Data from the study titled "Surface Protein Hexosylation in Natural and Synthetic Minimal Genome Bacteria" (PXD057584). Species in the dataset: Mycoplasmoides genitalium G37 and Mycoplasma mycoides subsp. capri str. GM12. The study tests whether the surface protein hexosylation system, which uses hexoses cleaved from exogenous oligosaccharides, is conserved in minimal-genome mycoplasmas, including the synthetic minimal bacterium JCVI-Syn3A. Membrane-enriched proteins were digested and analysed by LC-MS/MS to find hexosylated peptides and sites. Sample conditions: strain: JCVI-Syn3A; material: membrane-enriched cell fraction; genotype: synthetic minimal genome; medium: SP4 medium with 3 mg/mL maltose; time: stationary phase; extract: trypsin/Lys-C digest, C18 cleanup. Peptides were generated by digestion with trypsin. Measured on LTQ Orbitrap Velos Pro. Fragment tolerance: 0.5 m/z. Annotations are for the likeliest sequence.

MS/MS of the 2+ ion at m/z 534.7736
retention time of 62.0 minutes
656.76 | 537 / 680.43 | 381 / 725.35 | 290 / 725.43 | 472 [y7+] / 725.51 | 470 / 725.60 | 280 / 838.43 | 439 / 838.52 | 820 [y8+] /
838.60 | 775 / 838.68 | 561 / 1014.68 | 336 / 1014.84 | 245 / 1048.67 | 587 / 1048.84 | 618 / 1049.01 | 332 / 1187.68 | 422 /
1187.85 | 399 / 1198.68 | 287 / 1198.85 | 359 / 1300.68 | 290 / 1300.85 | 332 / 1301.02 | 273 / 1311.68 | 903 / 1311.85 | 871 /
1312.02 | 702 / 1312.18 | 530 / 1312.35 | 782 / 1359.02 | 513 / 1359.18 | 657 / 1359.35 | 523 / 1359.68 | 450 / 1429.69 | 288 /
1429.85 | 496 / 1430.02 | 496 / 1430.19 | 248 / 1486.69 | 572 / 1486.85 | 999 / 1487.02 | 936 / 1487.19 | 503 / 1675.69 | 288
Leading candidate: TEIAAFTGMK
Estimated confidence: 55%
Also possible: n/a